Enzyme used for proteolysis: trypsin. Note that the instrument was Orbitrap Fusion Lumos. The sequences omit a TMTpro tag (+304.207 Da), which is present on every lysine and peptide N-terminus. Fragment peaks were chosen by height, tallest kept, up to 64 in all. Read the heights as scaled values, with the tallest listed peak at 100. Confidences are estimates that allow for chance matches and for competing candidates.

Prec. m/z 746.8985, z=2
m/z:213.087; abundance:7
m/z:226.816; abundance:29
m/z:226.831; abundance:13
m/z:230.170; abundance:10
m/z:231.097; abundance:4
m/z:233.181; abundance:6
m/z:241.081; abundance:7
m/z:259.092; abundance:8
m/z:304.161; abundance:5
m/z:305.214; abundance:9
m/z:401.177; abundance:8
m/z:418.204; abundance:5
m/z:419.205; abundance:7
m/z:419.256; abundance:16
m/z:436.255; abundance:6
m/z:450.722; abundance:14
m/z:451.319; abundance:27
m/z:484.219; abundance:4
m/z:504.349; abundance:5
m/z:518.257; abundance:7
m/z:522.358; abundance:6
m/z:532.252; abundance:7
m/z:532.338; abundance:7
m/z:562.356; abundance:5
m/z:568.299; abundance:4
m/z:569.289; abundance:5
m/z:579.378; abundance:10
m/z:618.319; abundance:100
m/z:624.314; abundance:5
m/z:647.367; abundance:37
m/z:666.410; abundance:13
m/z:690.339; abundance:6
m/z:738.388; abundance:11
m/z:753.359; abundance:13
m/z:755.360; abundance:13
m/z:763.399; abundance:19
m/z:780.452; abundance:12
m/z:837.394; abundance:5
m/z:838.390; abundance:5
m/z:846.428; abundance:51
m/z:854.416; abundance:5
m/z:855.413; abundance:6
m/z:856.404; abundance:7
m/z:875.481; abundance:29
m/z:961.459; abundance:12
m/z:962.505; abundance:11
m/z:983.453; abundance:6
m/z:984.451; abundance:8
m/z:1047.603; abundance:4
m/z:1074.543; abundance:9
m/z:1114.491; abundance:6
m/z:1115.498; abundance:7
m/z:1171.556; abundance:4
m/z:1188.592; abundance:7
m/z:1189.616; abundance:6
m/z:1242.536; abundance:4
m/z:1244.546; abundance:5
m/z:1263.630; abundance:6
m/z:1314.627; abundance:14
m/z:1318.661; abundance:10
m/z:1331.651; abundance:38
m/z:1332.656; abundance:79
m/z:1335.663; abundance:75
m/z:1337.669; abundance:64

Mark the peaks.
m/z 618.319: y5
m/z 846.428: y7
m/z 647.367: b3
m/z 875.481: b5
m/z 419.256: b1
m/z 961.459: y8
m/z 738.388: p-NH3 2+
m/z 962.505: b6
m/z 1074.543: y9
m/z 305.214: intact tag
m/z 401.177: y3-NH3
m/z 532.338: b2
m/z 304.161: y2
m/z 504.349: a2
m/z 418.204: y3

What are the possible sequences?
NIDIDSLNER
Probability: 0.99
Another precursor seems to contribute: MMGETEEETLNSQK/3 at m/z 745.71, with y1 451.319, y2 579.378, b3 624.314, y3 666.410, b4 753.359, y4 780.452, b6 983.453